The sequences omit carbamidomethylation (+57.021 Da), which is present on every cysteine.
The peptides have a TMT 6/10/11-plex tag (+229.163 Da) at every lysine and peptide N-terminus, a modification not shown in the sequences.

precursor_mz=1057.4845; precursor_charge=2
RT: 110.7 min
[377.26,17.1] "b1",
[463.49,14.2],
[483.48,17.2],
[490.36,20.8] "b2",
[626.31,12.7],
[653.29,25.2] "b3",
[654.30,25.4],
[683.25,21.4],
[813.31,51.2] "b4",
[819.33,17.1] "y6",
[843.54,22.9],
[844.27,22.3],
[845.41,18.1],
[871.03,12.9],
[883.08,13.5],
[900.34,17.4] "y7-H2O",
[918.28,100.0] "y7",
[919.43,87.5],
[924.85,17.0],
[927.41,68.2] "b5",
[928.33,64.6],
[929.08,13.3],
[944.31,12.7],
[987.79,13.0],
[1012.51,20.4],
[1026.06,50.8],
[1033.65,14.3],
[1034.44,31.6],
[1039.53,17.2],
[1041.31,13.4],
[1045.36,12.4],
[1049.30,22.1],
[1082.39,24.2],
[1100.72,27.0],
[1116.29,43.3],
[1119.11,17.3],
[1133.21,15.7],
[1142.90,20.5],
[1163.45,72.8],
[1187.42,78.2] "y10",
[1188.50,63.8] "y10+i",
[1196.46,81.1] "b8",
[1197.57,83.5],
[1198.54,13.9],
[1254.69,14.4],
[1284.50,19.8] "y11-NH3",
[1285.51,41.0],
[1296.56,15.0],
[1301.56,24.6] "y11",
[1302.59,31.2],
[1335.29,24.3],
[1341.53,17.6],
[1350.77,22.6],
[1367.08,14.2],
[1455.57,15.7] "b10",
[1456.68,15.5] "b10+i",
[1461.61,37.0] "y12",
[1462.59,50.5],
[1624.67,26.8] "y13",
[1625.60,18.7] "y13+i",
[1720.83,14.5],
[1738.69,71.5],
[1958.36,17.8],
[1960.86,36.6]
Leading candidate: FLYCNPGDVCYYASR - confident
Mods: only the fixed ones; Mass error: -2.6 ppm; Explained intensity: 36%; Bonds covered: 8 of 14; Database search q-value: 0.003; From protein: Collagen alpha-2(IV) chain (COL4A2, P08572); Location: 1546-1560; Species: Homo sapiens; Neutral mass: 2112.954 Da

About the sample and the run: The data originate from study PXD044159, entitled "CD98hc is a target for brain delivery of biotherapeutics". The sample under study is from Homo sapiens. Peptides were generated by digestion with trypsin. Spectra were acquired by CID fragmentation; the instrument was Orbitrap Fusion. MS2 resolution: low (0.5 m/z tolerance).